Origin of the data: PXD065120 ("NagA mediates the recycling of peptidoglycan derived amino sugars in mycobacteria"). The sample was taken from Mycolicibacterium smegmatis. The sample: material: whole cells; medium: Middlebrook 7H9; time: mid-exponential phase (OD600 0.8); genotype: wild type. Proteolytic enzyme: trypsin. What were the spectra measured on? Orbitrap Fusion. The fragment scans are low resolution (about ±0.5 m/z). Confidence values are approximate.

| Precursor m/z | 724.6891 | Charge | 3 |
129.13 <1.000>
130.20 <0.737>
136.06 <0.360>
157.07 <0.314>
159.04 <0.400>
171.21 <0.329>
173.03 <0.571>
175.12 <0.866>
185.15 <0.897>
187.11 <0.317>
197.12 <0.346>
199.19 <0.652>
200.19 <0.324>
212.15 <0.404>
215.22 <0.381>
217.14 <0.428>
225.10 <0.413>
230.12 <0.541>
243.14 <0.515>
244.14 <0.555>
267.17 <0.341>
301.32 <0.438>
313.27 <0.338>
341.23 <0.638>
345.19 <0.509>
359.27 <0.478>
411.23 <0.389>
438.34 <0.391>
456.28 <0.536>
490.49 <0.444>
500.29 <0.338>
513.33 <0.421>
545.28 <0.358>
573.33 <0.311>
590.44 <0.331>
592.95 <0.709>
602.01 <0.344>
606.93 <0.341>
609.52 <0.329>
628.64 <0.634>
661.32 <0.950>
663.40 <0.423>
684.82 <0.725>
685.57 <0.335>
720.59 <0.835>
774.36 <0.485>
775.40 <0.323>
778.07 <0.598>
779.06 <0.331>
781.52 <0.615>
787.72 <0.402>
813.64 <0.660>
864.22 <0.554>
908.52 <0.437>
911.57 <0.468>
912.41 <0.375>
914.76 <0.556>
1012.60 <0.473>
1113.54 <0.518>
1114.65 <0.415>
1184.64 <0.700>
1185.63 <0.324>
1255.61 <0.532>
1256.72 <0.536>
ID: TDQTTADALAATTHLAQTADR, 0.99
PTMs: none
Elemental formula: C88H146N28O36
Precursor error: +0.0 ppm
Taxon: Mycolicibacterium smegmatis
Precursor neutral mass: 2171.045 Da
Order taken from the database: T1-D2, A16-D20
Fragment assignments: y1 175.12, y6 661.32, y7 774.36, y8 911.57, y9 1012.60, y10 1113.54, y11 1184.64, y11^2 592.95, y12 1255.61, y12^2 628.64, y13^2 684.82, y14^2 720.59, y15^2 778.07, y16^2 813.64, y17^2 864.22, y18^2 914.76, b2 217.14, b3 345.19, y1-H2O 157.07, y10+i 1114.65, y11+i 1185.63